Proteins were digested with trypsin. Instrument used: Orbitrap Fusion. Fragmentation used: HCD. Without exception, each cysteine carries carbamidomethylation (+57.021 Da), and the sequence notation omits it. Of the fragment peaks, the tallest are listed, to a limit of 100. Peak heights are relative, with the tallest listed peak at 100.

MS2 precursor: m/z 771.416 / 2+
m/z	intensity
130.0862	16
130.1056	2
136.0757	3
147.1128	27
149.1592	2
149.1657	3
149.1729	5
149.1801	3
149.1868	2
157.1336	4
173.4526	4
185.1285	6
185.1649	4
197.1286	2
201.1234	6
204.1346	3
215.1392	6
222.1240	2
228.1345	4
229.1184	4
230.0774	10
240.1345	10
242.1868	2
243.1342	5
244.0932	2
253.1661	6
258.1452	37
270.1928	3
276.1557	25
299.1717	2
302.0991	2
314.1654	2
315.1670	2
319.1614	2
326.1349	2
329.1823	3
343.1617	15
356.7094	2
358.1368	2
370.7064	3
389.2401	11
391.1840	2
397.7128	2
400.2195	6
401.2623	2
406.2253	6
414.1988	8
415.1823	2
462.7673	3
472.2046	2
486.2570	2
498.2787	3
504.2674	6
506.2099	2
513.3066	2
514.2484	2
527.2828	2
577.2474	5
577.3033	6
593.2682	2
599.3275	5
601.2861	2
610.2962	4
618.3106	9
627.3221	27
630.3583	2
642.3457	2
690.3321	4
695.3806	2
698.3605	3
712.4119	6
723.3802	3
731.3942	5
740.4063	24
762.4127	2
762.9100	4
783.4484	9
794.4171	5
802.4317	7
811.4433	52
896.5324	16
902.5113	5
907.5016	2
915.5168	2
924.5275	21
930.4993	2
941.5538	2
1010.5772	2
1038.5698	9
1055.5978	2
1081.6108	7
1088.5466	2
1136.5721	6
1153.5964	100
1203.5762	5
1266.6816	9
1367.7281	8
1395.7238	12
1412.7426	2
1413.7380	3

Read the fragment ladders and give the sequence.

From precursor m/z 771.416 and charge 2+, the neutral mass comes to 1540.817 Da.

The y ions, taken from the C-terminus, build up from water plus a proton (19.018):
y1 147.1128: +128.0950 = K
y2 276.1557: +129.0429 = E
y3 389.2401: +113.0844 = L/I
y4 504.2674: +115.0273 = D
y5 618.3106: +114.0432 = N
y6 731.3942: +113.0836 = L/I
y7 802.4317: +71.0375 = A
y8 915.5168: +113.0851 = L/I
Difference between MH+ and the last y ion: 626.31 = a gap that this step does not resolve

b ladder, starting at 1.007 for a proton, read from the N-terminus:
b2 270.1928: +269.1855 = perhaps L/I + R (order unknown)
b4 498.2787: +228.0859 = perhaps M + P, or N + N (order unknown)
b5 627.3221: +129.0434 = E
b6 740.4063: +113.0842 = L/I
b7 811.4433: +71.0370 = A
b8 924.5275: +113.0842 = L/I
b9 1038.5698: +114.0423 = N
b10 1153.5964: +115.0266 = D
b11 1266.6816: +113.0852 = L/I
b12 1395.7238: +129.0422 = E
Going from the last b ion to the whole peptide (MH+ minus water): 128.09 = K

The steps fix {269.1855}{228.0859}ELALNDLEK, where a mass stands for residues that they leave open. Each L may be isoleucine.

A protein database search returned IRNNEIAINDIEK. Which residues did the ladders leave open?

269.1855: IR, 269.185 by calculation
228.0859: NN, 228.086 by calculation
Calculated mass 1540.821 Da; observed 1540.817 Da.

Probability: 99%
Ions assigned: y1-NH3 130.0862; y1 147.1128; int. IA-CO 157.1336; int. IA 185.1285; int. DI-CO 201.1234; int. EI-CO 215.1392; int. IN 228.1345; int. DI 229.1184; int. ND 230.0774; int. EI 243.1342; int. NE 244.0932; b2-NH3 253.1661; y2-H2O 258.1452; b2 270.1928; y2 276.1557; int. AIN 299.1717; int. IND 343.1617; int. NNE 358.1368; b6²⁺ 370.7064; y3 389.2401; b7-NH3²⁺ 397.7128; b7²⁺ 406.2253; int. AIND 414.1988; b8²⁺ 462.7673; int. NDIE 472.2046; y4-H2O 486.2570; b4 498.2787; y4 504.2674; b10²⁺ 577.3033; a5 599.3275; y5-NH3 601.2861; b5-NH3 610.2962; y5 618.3106; b5 627.3221; b12²⁺ 698.3605; a6 712.4119; b6-NH3 723.3802; y6 731.3942; b6 740.4063; precursor-H2O²⁺ 762.4127; precursor-NH3²⁺ 762.9100; a7 783.4484; b7-NH3 794.4171; y7 802.4317; b7 811.4433; a8 896.5324; b8-NH3 907.5016; y8 915.5168; b8 924.5275; a9 1010.5772; b9 1038.5698; b10-NH3 1136.5721; b10 1153.5964; b11 1266.6816; a12 1367.7281; b12 1395.7238